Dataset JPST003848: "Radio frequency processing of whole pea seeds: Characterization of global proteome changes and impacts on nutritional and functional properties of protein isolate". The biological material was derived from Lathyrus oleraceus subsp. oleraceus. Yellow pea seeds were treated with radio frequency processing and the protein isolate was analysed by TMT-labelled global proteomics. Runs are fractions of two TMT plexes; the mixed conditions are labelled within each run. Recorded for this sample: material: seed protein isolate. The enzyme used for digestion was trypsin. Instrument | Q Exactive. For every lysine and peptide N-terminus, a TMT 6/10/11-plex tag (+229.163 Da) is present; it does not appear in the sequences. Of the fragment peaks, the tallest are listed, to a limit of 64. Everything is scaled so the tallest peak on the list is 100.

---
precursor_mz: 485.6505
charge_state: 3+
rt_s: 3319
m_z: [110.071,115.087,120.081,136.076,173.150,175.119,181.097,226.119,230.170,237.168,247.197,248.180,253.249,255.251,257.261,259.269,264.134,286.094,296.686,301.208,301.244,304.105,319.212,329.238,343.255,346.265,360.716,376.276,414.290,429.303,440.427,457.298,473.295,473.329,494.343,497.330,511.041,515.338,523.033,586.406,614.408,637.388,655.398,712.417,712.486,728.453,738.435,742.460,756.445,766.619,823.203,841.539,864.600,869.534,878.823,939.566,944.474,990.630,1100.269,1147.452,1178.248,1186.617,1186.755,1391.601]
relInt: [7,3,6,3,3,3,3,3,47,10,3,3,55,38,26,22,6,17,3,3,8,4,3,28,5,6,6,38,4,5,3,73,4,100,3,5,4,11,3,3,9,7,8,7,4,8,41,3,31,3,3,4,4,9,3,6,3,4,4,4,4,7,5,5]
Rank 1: VQPTTLIPK (confident)
Modified residues: only the fixed ones
Formula: C62[13C]8H121N13[15N]2O17
Bonds covered: 7 of 8
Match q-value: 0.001
Organism: Pisum sativum
Observed mass: 1453.930 Da
Ions assigned: internal QP = 226.119; whole tag = 230.170; y2++ = 237.168; a1 = 301.244; b1 = 329.238; y1 = 376.276; a2 = 429.303; b2 = 457.298; y2 = 473.329; b4-H2O = 637.388; b4 = 655.398; a5 = 728.453; b5-H2O = 738.435; b5 = 756.445; a6 = 841.539; b6 = 869.534